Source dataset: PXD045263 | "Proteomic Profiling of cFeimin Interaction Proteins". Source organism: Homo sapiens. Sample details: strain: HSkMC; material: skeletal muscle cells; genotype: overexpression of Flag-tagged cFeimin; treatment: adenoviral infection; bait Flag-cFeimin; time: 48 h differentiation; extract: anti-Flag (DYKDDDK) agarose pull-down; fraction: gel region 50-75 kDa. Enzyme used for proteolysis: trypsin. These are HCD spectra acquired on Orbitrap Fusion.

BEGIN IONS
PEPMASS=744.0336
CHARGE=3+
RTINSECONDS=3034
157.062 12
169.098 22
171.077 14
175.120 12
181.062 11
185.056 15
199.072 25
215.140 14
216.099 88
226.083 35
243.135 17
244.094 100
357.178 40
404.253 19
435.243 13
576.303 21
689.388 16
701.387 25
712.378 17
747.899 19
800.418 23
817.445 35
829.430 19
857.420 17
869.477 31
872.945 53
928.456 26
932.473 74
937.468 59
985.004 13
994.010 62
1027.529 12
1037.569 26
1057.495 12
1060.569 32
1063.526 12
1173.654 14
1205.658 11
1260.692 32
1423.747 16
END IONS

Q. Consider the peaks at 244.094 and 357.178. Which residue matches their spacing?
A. With a residue mass of 113.084, leucine or isoleucine (L/I) matches the gap of 113.084.

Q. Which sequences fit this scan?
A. NELESYAYSLKN[Deamidated]QIGDKEK - 0.98

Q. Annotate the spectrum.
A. b2 = 244.094 | a2 = 216.099 | y8 = 932.473 | y17++ = 994.010 | y16++ = 937.468 | y15++ = 872.945 | b3 = 357.178 | b2-H2O = 226.083 | y7 = 817.445 | y11 = 1260.692 | y9 = 1060.569 | y16-H2O++ = 928.456 | y7-NH3 = 800.418 | y5 = 576.303 | y14++ = 829.430 | y13++ = 747.899 | y3 = 404.253 | y12++ = 712.378 | int. EL = 243.135 | y6 = 689.388 | y12 = 1423.747 | int. EL-CO = 215.140 | y10 = 1173.654 | y17-H2O++ = 985.004

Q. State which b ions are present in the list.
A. b2 and b3.

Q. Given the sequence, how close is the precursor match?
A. theoretical_mz=744.0340; error=-0.5 ppm.

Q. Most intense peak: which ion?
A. Ion: b2. m/z: 244.094. Corresponds to the first 2 residues (NE), charge 1+.

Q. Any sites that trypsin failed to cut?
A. Missed after K11 and K17; count 2.